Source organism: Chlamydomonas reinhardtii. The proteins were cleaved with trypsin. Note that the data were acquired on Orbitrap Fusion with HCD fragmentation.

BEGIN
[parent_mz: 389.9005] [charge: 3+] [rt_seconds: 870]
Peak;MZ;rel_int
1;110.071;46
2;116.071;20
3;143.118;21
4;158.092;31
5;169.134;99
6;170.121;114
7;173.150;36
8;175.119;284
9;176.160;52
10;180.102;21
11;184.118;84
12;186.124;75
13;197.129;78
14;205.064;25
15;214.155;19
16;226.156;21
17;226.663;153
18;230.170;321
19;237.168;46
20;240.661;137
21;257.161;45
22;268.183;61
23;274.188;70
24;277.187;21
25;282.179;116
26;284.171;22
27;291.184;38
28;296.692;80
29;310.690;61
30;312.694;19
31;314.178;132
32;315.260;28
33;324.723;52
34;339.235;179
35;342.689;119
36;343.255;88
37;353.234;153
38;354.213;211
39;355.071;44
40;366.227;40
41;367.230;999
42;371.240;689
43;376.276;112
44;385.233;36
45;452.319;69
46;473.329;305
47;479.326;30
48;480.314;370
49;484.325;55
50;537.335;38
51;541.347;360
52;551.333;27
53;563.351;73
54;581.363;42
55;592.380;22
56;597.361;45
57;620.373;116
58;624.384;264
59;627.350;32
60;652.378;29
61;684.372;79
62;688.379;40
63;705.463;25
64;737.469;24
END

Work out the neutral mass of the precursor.
The value is 1166.680 Da, the product of (m/z − 1.00728) and 3.

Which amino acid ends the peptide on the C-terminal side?
Arginine (R).

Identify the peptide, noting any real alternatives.
(tmt)-HIM(ox)GLPVR
Est. probability: 99%
Alternatives: none found

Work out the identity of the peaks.
175.119 y1, 274.188 y2, 371.240 y3, 186.124 y3^2, 484.325 y4, 541.347 y5, 688.379 y6, 367.230 b1, 184.118 b1^2, 480.314 b2, 240.661 b2^2, 627.350 b3, 314.178 b3^2, 684.372 b4, 342.689 b4^2, 158.092 y1-17, 257.161 y2-17, 354.213 y3-17, 624.384 y6-64, 737.469 y7-64, 563.351 b3-64, 620.373 b4-64, 339.235 a1, 452.319 a2, 169.134 internal PV-28, 197.129 internal PV, 205.064 internal M(ox)G, 110.071 H immonium, 230.170 whole tag

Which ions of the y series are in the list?
y1, y2, y3, y4, y5 and y6.

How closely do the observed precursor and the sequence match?
With a calculated m/z of 389.9005, the error comes to 0.0 ppm.

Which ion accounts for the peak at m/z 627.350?
m/z 627.350 is due to b3, that is, the first 3 residues (HIM), charge 1+.